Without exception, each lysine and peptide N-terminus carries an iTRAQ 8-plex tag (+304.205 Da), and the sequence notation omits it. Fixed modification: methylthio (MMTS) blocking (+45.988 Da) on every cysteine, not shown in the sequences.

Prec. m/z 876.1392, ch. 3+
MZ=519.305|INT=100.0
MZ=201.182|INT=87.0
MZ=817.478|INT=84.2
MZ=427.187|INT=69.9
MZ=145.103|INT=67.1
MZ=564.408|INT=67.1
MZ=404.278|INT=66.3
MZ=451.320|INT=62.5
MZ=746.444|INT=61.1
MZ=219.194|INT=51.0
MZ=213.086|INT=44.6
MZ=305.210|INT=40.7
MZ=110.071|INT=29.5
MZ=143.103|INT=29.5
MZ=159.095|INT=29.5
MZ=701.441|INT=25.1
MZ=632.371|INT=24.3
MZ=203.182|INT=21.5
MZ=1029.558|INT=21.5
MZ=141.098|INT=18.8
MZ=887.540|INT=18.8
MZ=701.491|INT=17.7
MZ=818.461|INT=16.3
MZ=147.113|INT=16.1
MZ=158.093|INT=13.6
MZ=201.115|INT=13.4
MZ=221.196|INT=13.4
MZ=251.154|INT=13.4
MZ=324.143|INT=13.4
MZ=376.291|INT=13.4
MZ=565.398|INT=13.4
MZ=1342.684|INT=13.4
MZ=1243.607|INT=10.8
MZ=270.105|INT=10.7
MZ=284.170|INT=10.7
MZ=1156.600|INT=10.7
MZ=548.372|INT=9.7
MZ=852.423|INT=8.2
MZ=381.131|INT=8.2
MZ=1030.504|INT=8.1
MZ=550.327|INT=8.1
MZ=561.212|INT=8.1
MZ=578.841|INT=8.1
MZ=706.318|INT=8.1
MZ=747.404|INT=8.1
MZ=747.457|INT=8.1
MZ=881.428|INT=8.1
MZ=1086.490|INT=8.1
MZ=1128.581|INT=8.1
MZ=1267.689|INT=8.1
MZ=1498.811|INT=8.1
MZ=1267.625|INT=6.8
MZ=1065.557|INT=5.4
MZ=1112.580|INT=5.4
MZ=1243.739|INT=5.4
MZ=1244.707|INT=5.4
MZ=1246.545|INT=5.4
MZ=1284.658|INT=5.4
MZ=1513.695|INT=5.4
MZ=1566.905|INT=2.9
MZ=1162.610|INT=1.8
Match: VDINAPDVDVQGPDWHLK (99%)
Mods: only the fixed ones
Molecular formula: C104[13C]14H184N30[15N]2O35
Protein match: Neuroblast differentiation-associated protein AHNAK (AHNAK, Q09666)
Precursor neutral mass: 2625.396 Da
Order taken from the database: I3-N4, P6-D7, D9-G12, P13-D14, W15-H16
Annotation:
MZ=519.305|INT=100.0 = b2
MZ=201.182|INT=87.0 = unassigned
MZ=817.478|INT=84.2 = b5
MZ=427.187|INT=69.9 = internal PDVD
MZ=145.103|INT=67.1 = unassigned
MZ=564.408|INT=67.1 = y2
MZ=404.278|INT=66.3 = b1
MZ=451.320|INT=62.5 = y1
MZ=746.444|INT=61.1 = b4
MZ=219.194|INT=51.0 = unassigned
MZ=213.086|INT=44.6 = unassigned
MZ=305.210|INT=40.7 = unassigned
MZ=110.071|INT=29.5 = immonium H
MZ=143.103|INT=29.5 = unassigned
MZ=159.095|INT=29.5 = immonium W
MZ=701.441|INT=25.1 = unassigned
MZ=632.371|INT=24.3 = unassigned
MZ=203.182|INT=21.5 = unassigned
MZ=1029.558|INT=21.5 = b7
MZ=141.098|INT=18.8 = unassigned
MZ=887.540|INT=18.8 = y4
MZ=701.491|INT=17.7 = unassigned
MZ=818.461|INT=16.3 = unassigned
MZ=147.113|INT=16.1 = unassigned
MZ=158.093|INT=13.6 = unassigned
MZ=201.115|INT=13.4 = unassigned
MZ=221.196|INT=13.4 = unassigned
MZ=251.154|INT=13.4 = unassigned
MZ=324.143|INT=13.4 = unassigned
MZ=376.291|INT=13.4 = a1
MZ=565.398|INT=13.4 = unassigned
MZ=1342.684|INT=13.4 = unassigned
MZ=1243.607|INT=10.8 = unassigned
MZ=270.105|INT=10.7 = unassigned
MZ=284.170|INT=10.7 = unassigned
MZ=1156.600|INT=10.7 = unassigned
MZ=548.372|INT=9.7 = unassigned
MZ=852.423|INT=8.2 = unassigned
MZ=381.131|INT=8.2 = unassigned
MZ=1030.504|INT=8.1 = unassigned
MZ=550.327|INT=8.1 = y6++
MZ=561.212|INT=8.1 = unassigned
MZ=578.841|INT=8.1 = unassigned
MZ=706.318|INT=8.1 = unassigned
MZ=747.404|INT=8.1 = unassigned
MZ=747.457|INT=8.1 = unassigned
MZ=881.428|INT=8.1 = unassigned
MZ=1086.490|INT=8.1 = unassigned
MZ=1128.581|INT=8.1 = unassigned
MZ=1267.689|INT=8.1 = y8-NH3
MZ=1498.811|INT=8.1 = y10
MZ=1267.625|INT=6.8 = unassigned
MZ=1065.557|INT=5.4 = unassigned
MZ=1112.580|INT=5.4 = unassigned
MZ=1243.739|INT=5.4 = unassigned
MZ=1244.707|INT=5.4 = unassigned
MZ=1246.545|INT=5.4 = unassigned
MZ=1284.658|INT=5.4 = unassigned
MZ=1513.695|INT=5.4 = unassigned
MZ=1566.905|INT=2.9 = unassigned
MZ=1162.610|INT=1.8 = unassigned

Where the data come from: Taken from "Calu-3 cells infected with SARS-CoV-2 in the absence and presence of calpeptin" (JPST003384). The sample under study is from Homo sapiens. Sample conditions: strain: Calu-3; material: cells. Digestion protease: trypsin. The spectra were recorded on TripleTOF 5600.